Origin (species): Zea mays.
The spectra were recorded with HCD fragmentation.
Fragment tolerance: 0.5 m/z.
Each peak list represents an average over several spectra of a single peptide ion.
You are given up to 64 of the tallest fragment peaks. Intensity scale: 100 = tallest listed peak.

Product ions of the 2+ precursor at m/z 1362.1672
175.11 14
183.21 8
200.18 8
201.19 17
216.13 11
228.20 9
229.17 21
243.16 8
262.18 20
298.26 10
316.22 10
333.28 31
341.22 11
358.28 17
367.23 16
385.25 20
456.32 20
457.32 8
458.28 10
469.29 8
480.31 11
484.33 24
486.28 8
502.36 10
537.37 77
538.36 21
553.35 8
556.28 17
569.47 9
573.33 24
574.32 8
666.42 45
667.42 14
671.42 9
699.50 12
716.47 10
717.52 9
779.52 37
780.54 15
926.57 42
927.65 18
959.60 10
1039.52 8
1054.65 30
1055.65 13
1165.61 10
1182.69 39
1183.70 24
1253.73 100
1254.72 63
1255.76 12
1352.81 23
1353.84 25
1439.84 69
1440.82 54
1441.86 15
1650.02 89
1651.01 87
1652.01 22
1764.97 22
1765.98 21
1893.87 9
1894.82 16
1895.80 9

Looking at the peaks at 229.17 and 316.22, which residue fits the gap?
That is a gap of 87.05, so it matches serine (S) (residue mass 87.03).

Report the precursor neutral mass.
2722.320 Da; that is (m/z − 1.00728) times 2.

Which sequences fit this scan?
DLSSVSQNQDPISVAQQFLEGFASR
Est. probability: 0.99

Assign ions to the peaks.
1253.73 y11; 1650.02 y15; 1651.01 y15 13C; 537.37 y5; 1439.84 y13; 1254.72 y11 13C; 1440.82 y13 13C; 666.42 y6; 926.57 y8; 1182.69 y10; 779.52 y7; 333.28 y3; 1054.65 y9; 1183.70 y10 13C; 484.33 b5-H2O; 1352.81 y12; 1764.97 y16; 538.36 y5 13C; 229.17 b2; 1765.98 y16 13C; 385.25 b4-H2O; 262.18 y2; 927.65 y8 13C; 201.19 a2; 780.54 y7 13C; 175.11 y1; 667.42 y6 13C; 1055.65 y9 13C; 699.50 b7-H2O; 480.31 y4; 1165.61 y10-NH3; 502.36 b5; 316.22 b3; 298.26 b3-H2O; 959.60 b9

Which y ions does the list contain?
y1, y2, y3, y4, y5, y6, y7, y8, y9, y10, y11, y12, y13, y15 and y16.

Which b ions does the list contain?
b2, b3, b5 and b9.